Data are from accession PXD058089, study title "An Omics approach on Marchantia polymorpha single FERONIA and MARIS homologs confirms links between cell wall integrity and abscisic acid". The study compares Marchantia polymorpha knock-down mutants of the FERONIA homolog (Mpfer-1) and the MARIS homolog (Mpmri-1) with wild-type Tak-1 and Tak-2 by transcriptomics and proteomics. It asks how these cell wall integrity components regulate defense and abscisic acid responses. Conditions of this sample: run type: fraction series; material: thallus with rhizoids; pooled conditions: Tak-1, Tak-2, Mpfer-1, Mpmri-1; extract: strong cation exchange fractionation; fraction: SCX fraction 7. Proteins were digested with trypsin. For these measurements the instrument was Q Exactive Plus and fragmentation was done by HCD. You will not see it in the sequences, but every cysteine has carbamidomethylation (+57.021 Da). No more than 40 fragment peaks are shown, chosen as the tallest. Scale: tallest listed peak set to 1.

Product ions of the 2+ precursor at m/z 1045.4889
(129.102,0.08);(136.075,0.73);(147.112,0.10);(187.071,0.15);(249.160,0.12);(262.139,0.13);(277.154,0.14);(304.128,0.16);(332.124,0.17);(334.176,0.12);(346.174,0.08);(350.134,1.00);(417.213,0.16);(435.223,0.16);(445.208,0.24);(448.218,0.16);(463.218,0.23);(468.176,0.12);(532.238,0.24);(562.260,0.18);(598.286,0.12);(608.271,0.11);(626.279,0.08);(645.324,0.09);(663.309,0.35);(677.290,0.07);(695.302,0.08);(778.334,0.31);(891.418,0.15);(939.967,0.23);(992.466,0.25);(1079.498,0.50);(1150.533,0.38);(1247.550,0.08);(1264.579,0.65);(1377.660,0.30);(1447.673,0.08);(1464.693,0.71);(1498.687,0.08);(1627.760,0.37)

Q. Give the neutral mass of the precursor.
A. With 1.00728 as the proton mass, (m/z − 1.00728) × 2 = 2088.963 Da.

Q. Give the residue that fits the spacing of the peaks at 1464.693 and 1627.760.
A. For a gap of 163.067, the match is tyrosine (Y), with residue mass 163.063.

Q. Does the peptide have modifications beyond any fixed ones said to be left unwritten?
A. No modifications to list.

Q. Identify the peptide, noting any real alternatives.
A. EGYLYSLNASTLDTNWDK (prob. 0.99)

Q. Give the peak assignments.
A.
147.11	y1
262.14	y2
448.22	y3
562.26	y4
663.31	y5
778.33	y6
891.42	y7
992.47	y8
1079.50	y9
1150.53	y10
1264.58	y11
1377.66	y12
1464.69	y13
1627.76	y14
187.07	b2
350.13	b3
463.22	b4
626.28	b5
129.10	y1-H2O
1247.55	y11-NH3
1447.67	y13-NH3
332.12	b3-H2O
445.21	b4-H2O
608.27	b5-H2O
695.30	b6-H2O
435.22	a4
598.29	a5
249.16	internal-YL-CO
277.15	internal-YL
334.18	internal-GYL
136.08	imm. Y